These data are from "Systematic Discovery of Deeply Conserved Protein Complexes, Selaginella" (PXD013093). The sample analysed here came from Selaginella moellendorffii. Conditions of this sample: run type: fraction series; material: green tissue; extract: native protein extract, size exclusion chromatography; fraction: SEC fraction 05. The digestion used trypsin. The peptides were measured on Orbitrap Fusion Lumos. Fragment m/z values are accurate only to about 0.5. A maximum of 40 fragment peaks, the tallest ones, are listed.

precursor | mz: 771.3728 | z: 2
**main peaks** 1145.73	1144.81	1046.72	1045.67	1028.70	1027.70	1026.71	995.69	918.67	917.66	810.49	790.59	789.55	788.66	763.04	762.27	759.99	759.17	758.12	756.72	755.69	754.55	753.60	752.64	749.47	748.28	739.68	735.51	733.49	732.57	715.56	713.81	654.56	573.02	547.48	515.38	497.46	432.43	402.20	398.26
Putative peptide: SFYVQQGGGAN(+0.98)SVAR
Certainty: strong, 95%
Could also be: n/a
Modifications: deamidation on N11
Formula: C66H100N20O23
Monoisotopic mass: 1540.7270 Da
Explained intensity: 63%
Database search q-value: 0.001
Neutral mass: 1540.731 Da
Residues whose order the peaks leave open: S1-F2, G8-A10, S12-R15
Peak labels: b3 398.26; y4 432.43; b4 497.46; y5 547.48; y12^2 573.02; y13^2 654.56; y8-17 715.56; y8 732.57; y8 iso1 733.49; b6-18 735.51; b6 753.60; b6 iso1 754.55; prec-18^2 762.27; y9 789.55; y9 iso1 790.59; b7 810.49; y10 917.66; y10 iso1 918.67; b10 995.69; y11 1045.67; y11 iso1 1046.72; y12 1144.81; y12 iso1 1145.73